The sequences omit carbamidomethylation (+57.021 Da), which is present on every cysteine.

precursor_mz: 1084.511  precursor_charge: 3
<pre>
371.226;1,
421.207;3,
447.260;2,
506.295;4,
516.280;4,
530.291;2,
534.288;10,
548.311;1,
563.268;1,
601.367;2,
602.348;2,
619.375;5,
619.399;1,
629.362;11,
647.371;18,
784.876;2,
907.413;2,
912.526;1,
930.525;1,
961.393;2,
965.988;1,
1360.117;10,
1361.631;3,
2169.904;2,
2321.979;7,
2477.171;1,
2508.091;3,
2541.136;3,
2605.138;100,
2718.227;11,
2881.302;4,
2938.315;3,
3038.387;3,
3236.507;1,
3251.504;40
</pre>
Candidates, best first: {"ITVGYIPSVGM[Oxidation]AYYAEFALVETHCPM[Oxidation]GSR": 0.90}
PTMs: oxidation on M11 and oxidation on M26; Theoretical neutral mass: 3250.5137 Da; Intensity explained: 87%; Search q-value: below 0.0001; Order taken from the database: I1-V3, S8-V9, G10-E21, T22-C24, P25-R29
Peak identities: y23 = 2605.138, p = 3251.504, b6 = 647.371, b6-18 = 629.362, y24 = 2718.227, b5 = 534.288, y20 = 2321.979, a6 = 619.375, b5-18 = 516.280, y25 = 2881.302, a5 = 506.295, y23-64 = 2541.136, TVGY internal = 421.207, y26 = 2938.315, y22 = 2508.091, y8 = 961.393, y5 = 563.268, b9 = 930.525, b4 = 371.226, b9-18 = 912.526

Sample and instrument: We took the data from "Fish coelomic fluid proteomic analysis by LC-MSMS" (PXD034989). Digestion was done with trypsin. The peptides were measured on timsTOF Pro.